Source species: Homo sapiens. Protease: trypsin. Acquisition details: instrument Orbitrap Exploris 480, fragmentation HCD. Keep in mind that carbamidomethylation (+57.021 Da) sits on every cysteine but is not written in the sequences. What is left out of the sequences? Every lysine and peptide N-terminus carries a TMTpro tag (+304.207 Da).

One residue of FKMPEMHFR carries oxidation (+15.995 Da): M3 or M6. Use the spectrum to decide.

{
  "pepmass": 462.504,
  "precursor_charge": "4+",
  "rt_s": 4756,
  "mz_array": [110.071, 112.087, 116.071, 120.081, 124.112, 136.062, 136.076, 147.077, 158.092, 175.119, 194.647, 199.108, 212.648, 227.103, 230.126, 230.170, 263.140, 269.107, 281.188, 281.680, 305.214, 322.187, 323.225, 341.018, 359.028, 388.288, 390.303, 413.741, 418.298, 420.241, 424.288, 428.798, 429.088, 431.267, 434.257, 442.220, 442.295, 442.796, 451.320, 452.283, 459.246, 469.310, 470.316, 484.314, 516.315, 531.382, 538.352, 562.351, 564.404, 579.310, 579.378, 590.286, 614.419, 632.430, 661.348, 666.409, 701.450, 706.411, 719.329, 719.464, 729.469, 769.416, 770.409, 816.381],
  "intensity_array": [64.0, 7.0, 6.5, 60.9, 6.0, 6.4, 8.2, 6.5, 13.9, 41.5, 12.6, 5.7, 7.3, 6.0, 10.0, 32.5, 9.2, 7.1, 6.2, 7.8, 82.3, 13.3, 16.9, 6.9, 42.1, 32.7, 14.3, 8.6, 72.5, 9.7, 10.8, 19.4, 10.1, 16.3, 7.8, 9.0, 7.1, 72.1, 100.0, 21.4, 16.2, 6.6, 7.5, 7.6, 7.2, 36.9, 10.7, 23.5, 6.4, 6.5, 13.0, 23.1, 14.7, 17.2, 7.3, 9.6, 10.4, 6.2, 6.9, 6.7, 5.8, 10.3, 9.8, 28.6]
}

It is M3, and not M6, that fits b3++ at 516.315, y4 at 590.286 and y6 at 816.381. It is on M3, making the peptide FKM(ox)PEMHFR.

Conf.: firm, 99%
Peak identities:
ion	m/z
y1	175.119
y2	322.187
y3	459.246
y3++	230.126
y4	590.286
y5	719.329
y6	816.381
b1	452.283
b2++	442.796
b3++	516.315
y1-NH3	158.092
y3-NH3	442.220
a1	424.288
immonium H	110.071
immonium R-NH3	112.087
immonium F	120.081
tag ion	305.214